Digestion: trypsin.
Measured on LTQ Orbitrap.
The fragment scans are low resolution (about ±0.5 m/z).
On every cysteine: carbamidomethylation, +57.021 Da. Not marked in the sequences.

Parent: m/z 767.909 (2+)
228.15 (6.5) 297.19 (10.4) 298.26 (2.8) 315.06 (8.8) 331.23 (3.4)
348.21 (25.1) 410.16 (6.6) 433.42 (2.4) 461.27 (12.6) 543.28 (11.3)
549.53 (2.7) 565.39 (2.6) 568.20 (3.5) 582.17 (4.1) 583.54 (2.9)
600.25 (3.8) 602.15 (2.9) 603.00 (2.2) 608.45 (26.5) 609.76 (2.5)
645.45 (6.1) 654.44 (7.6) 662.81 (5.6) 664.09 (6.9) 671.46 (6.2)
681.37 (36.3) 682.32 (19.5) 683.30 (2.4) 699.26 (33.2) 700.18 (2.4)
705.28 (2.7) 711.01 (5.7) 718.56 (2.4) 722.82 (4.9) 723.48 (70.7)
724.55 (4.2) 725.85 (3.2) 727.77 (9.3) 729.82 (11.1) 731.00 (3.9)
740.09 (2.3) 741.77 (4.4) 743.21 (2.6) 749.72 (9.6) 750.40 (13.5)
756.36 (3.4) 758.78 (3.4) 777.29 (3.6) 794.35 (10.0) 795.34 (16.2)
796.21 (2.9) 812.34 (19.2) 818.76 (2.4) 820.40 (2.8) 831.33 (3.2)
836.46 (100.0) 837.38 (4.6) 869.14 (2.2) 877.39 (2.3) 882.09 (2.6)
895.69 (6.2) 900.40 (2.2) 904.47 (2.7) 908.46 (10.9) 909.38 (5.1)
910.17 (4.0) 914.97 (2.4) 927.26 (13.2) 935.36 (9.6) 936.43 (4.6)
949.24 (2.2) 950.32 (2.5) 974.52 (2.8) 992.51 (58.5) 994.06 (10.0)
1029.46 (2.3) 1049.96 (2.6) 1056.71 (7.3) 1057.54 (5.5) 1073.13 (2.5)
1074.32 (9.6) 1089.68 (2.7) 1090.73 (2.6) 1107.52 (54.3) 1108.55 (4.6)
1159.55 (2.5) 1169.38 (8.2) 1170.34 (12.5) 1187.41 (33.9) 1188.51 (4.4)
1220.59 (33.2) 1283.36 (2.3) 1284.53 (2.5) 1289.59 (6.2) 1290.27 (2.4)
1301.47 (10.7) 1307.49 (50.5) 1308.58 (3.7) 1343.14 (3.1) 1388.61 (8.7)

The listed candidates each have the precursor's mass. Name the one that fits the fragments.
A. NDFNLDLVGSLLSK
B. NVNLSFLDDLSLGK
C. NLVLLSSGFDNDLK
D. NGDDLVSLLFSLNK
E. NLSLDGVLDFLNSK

Chosen: E (NLSLDGVLDFLNSK).

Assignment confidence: 99%
What each peak is: [(228.15, "b2"), (297.19, "b3-H2O"), (315.06, "b3"), (348.21, "y3"), (410.16, "b4-H2O"), (461.27, "y4"), (543.28, "b5"), (582.17, "b6-H2O"), (600.25, "b6"), (608.45, "y5"), (681.37, "b7-H2O"), (699.26, "b7"), (700.18, "b7 iso1"), (705.28, "y6-H2O"), (723.48, "y6"), (724.55, "y6 iso1"), (794.35, "b8-H2O"), (795.34, "b8-NH3"), (796.21, "b8-NH3 iso1"), (812.34, "b8"), (836.46, "y7"), (837.38, "y7 iso1"), (927.26, "b9"), (935.36, "y8"), (936.43, "y8 iso1"), (974.52, "y9-H2O"), (992.51, "y9"), (1074.32, "b10"), (1107.52, "y10"), (1108.55, "y10 iso1"), (1169.38, "b11-H2O"), (1187.41, "b11"), (1188.51, "b11 iso1"), (1220.59, "y11"), (1284.53, "b12-NH3"), (1289.59, "y12-H2O"), (1301.47, "b12"), (1307.49, "y12"), (1308.58, "y12 iso1"), (1388.61, "b13")]